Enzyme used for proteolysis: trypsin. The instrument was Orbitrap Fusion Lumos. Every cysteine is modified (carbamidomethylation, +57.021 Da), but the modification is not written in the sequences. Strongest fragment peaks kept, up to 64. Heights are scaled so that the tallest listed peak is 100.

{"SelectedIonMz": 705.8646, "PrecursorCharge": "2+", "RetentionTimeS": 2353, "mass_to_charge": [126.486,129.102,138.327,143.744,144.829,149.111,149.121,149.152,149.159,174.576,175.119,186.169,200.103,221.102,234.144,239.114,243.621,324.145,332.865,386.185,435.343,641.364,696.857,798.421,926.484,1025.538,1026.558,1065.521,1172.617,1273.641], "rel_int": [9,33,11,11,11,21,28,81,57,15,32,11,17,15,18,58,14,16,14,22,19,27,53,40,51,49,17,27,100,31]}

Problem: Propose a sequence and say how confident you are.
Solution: HTFVQSGSHLAAR
Estimated probability: 99%

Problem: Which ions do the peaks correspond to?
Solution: 1172.617 is y11, 239.114 is b2, 696.857 is precursor-H2O++, 926.484 is y9, 1025.538 is y10, 798.421 is y8, 175.119 is y1, 386.185 is b3, 221.102 is b2-H2O

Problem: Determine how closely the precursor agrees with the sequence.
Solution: m/z calculated: 705.8655. Resulting error: -1.2 ppm.